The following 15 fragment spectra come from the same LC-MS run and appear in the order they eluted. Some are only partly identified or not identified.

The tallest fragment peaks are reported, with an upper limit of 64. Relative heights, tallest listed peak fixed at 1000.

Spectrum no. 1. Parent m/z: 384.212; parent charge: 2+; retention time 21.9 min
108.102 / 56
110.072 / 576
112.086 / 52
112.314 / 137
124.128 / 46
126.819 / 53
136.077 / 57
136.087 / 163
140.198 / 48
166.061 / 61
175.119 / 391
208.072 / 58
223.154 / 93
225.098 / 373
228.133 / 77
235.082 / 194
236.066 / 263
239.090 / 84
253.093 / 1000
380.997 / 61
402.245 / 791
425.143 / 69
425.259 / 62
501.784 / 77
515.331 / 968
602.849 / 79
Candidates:
1. DHIGGIR - 55%
Peak annotations: 253.093 b2; 515.331 y5; 402.245 y4; 110.072 Imm-H; 175.119 y1; 225.098 a2; 235.082 b2-H2O; 228.133 int. IGG; 112.086 Imm-R-NH3

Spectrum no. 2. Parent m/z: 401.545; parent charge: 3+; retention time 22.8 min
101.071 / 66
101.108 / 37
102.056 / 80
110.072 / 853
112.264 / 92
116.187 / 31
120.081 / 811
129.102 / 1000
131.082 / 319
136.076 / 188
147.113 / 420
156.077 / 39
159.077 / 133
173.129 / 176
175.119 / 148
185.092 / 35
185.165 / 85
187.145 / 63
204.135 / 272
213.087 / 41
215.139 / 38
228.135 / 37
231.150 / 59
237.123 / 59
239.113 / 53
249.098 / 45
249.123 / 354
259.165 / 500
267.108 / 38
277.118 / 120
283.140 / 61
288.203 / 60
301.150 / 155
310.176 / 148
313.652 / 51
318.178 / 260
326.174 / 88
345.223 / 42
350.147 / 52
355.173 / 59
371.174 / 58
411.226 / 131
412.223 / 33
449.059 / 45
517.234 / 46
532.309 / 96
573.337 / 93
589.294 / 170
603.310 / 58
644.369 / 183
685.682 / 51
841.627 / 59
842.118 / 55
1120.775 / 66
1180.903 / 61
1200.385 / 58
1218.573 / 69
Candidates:
1. KFEEHTINGK - 70%
Peak annotations: 129.102 y1-H2O; 110.072 Imm-H; 120.081 Imm-F; 147.113 y1; 204.135 y2; 318.178 y3; 301.150 y3-NH3; 532.309 y5; 102.056 Imm-E; 517.234 b4-NH3; 101.108 a1

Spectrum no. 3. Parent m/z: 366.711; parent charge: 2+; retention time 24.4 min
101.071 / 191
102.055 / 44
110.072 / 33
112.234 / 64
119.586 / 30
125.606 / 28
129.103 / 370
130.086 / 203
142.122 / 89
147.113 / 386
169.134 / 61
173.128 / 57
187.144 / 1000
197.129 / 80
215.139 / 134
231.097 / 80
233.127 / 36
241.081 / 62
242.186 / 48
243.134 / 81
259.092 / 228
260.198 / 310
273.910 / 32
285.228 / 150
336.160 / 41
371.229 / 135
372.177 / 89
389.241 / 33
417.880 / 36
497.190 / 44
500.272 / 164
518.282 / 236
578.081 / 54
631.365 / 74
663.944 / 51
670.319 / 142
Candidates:
1. TLASEVL - 30%
Peak annotations: 187.144 a2; 518.282 y5; 500.272 y5-H2O; 215.139 b2; 197.129 b2-H2O; 631.365 y6; 102.055 Imm-E

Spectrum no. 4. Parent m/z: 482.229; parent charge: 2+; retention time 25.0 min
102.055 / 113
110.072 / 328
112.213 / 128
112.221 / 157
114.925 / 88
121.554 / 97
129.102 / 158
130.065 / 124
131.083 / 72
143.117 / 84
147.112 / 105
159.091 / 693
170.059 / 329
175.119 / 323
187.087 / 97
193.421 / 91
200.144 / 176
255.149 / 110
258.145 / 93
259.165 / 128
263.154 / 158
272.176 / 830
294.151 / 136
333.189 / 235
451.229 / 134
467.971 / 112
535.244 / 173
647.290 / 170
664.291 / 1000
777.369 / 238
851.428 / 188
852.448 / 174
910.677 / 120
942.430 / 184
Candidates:
1. WIESDSAR - 85%
Matched intensity: 49%
Peak annotations: 664.291 y6; 272.176 a2; 159.091 Imm-W; 175.119 y1; 777.369 y7; 333.189 y3; 535.244 y5; 102.055 Imm-E

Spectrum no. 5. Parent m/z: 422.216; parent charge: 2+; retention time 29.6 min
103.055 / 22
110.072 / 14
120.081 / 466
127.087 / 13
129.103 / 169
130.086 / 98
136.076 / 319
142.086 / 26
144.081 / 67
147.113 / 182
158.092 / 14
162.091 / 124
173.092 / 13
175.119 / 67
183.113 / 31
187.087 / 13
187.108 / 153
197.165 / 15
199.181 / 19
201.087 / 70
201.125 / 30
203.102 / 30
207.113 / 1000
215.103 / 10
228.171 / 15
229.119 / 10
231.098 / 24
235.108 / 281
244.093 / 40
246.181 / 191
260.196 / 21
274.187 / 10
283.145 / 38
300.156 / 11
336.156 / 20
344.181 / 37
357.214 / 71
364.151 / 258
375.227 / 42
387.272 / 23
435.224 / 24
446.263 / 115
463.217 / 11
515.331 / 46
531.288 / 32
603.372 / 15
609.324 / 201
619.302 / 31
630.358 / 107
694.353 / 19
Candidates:
1. SFYAEVK - 90%
Matched intensity: 76%
Peak annotations: 207.113 a2; 120.081 Imm-F; 136.076 Imm-Y; 235.108 b2; 364.151 int. YAE; 609.324 y5; 246.181 y2; 147.113 y1; 129.103 y1-H2O; 446.263 y4; 130.086 y1-NH3; 357.214 y3-H2O; 201.087 int. AE; 375.227 y3; 201.125 int. EV-CO; 228.171 y2-H2O; 173.092 int. AE-CO; 463.217 int. YAEV; 300.156 int. AEV; 229.119 int. EV

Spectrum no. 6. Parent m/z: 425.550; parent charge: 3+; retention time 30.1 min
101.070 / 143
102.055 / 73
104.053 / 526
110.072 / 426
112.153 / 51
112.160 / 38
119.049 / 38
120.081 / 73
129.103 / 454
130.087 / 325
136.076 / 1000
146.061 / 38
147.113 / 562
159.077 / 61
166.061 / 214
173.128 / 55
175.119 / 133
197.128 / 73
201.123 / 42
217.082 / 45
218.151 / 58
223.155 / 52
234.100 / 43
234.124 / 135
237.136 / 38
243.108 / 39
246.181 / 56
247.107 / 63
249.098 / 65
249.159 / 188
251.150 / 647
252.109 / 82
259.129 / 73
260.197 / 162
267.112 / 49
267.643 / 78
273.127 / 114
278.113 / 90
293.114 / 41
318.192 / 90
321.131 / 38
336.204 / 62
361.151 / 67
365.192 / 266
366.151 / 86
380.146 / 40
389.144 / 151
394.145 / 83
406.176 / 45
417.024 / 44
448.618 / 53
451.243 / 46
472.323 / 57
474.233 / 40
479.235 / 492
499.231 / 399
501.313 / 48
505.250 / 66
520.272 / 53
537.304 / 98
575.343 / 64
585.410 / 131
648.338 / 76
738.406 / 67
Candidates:
1. IHNNMQNYIK - 95%
Matched intensity: 62%
Peak annotations: 136.076 Imm-Y; 251.150 b2; 147.113 y1; 104.053 Imm-M; 479.235 b4; 129.103 y1-H2O; 110.072 Imm-H; 130.087 y1-NH3; 365.192 b3; 260.197 y2; 101.070 Imm-Q; 537.304 y4; 278.113 int. NY; 366.151 int. HNN; 252.109 int. HN; 648.338 y5-NH3; 520.272 y4-NH3; 223.155 a2; 451.243 a4; 406.176 int. QNY; 243.108 int. QN

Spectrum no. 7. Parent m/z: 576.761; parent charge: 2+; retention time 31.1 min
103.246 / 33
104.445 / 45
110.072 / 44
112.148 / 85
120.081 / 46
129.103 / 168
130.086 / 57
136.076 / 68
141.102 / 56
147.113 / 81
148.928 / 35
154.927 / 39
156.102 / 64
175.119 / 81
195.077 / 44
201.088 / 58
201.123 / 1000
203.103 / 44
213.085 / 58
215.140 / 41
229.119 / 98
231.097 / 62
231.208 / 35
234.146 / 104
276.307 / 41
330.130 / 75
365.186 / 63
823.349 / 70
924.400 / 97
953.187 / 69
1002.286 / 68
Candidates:
1. DITEEAEMSK - 85%
Matched intensity: 71%
Peak annotations: 201.123 a2; 129.103 y1-H2O; 234.146 y2; 229.119 b2; 924.400 y8; 147.113 y1; 330.130 int. EEA; 823.349 y7; 365.186 y3; 231.097 int. TE; 213.085 int. TE-H2O; 201.088 int. EA; 130.086 y1-NH3; 203.103 int. TE-CO; 215.140 int. IT

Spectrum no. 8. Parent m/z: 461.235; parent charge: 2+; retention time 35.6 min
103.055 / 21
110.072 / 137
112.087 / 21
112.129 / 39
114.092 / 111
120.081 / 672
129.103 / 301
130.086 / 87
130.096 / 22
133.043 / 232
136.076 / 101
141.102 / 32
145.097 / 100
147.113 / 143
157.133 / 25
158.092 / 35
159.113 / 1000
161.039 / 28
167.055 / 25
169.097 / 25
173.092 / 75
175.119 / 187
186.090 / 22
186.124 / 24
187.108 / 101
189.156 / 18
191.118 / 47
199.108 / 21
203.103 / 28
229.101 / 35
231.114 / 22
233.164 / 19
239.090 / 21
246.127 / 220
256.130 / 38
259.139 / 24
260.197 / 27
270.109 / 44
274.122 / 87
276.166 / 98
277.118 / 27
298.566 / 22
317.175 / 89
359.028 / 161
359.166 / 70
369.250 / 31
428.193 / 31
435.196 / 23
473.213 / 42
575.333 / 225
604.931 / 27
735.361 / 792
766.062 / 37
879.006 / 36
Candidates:
1. SVC[Carbamidomethyl]IWTR - 60%
Peak annotations: 159.113 a2; 735.361 y5; 133.043 Imm-C(cam); 575.333 y4; 246.127 int. C[Carbamidomethyl]I-CO; 175.119 y1; 187.108 b2; 276.166 y2; 274.122 int. C[Carbamidomethyl]I; 158.092 y1-NH3; 169.097 b2-H2O; 259.139 y2-NH3; 112.087 Imm-R-NH3

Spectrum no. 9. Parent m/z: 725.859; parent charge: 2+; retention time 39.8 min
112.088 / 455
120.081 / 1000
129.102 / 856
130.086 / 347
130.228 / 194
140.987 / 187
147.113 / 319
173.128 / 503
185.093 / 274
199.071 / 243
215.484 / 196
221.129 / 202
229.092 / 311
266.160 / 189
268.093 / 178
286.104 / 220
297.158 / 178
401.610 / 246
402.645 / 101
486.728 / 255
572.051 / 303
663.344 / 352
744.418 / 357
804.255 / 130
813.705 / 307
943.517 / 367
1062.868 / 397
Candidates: no confident match

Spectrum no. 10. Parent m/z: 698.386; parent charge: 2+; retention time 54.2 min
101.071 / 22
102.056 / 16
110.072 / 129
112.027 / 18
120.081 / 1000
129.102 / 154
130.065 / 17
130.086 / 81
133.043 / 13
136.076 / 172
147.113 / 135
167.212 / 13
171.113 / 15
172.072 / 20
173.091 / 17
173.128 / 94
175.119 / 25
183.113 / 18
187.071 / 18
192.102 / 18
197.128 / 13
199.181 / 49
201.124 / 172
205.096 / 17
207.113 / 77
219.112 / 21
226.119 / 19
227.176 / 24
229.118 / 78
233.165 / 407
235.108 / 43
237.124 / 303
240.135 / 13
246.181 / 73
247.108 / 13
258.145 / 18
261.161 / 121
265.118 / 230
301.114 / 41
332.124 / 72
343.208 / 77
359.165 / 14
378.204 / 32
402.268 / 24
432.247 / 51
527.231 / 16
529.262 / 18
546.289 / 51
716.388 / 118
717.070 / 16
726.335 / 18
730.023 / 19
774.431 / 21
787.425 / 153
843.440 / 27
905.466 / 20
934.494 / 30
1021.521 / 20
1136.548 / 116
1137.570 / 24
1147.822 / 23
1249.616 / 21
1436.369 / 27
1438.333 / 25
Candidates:
1. TYLLMATAEGVVK - 80%
Peak annotations: 237.124 a2; 265.118 b2; 136.076 Imm-Y; 129.102 y1-H2O; 147.113 y1; 130.086 y1-NH3; 246.181 y2; 378.204 b3; 402.268 y4; 774.431 y8; 905.466 y9; 102.056 Imm-E; 247.108 b2-H2O

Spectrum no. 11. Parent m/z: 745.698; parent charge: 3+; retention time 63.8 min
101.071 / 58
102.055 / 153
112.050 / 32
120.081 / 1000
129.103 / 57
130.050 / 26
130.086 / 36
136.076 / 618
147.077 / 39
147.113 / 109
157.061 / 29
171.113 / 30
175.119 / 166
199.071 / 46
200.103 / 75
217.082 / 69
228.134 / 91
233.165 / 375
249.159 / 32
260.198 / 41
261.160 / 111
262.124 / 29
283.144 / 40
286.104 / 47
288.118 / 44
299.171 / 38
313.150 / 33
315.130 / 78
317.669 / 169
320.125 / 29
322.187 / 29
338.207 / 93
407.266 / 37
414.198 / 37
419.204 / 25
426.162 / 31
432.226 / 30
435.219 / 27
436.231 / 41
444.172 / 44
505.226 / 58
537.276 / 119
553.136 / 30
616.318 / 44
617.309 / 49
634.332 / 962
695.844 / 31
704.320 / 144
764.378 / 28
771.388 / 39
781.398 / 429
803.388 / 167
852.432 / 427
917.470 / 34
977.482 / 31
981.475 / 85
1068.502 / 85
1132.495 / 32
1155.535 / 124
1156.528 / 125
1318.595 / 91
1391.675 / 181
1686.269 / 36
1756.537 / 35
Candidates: not identified

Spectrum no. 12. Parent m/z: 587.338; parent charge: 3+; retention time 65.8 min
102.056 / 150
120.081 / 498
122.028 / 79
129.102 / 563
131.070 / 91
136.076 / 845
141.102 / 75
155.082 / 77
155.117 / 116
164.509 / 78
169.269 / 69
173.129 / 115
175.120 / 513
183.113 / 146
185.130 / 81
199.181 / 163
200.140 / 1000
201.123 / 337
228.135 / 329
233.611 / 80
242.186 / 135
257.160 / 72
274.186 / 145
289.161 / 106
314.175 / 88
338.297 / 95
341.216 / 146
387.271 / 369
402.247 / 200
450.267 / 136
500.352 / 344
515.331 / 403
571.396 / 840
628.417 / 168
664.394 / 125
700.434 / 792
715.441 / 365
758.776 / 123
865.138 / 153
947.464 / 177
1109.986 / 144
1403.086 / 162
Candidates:
1. IKFDISGADIEAILVR - 90%
Matched intensity: 36%
Peak annotations: 571.396 y5; 700.434 y6; 175.120 y1; 120.081 Imm-F; 387.271 y3; 500.352 y4; 102.056 Imm-E; 274.186 y2; 242.186 b2; 257.160 y2-NH3

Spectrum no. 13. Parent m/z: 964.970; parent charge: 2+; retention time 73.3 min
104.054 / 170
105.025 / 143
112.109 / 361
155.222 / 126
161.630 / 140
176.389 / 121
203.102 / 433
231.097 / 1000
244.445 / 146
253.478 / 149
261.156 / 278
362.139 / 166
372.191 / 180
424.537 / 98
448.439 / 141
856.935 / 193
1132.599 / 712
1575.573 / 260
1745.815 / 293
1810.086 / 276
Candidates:
1. TEMSSALGFAAMMLVQNK - 60%
Peak annotations: 231.097 b2; 203.102 a2; 261.156 y2; 372.191 y3-NH3; 104.054 Imm-M; 362.139 b3

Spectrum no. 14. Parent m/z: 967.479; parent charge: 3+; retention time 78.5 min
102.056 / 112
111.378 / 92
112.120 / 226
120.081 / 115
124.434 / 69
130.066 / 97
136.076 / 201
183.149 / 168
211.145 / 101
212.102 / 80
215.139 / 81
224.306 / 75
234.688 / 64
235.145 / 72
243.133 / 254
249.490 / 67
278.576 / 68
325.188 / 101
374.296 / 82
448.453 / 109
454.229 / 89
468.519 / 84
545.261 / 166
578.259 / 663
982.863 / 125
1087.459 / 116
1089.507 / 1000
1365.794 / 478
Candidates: unidentified

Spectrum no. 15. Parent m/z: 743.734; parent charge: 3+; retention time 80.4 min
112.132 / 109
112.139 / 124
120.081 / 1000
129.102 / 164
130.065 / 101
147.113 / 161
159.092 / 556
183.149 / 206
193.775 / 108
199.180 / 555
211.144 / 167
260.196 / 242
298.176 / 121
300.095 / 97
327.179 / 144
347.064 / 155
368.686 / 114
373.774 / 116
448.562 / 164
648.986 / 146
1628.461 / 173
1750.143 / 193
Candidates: unassigned

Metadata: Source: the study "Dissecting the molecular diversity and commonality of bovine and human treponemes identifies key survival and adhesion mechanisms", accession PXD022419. Sample details: organism: Treponema pedis; material: cell pellet. The proteins had been digested by trypsin. MS instrument: Q Exactive.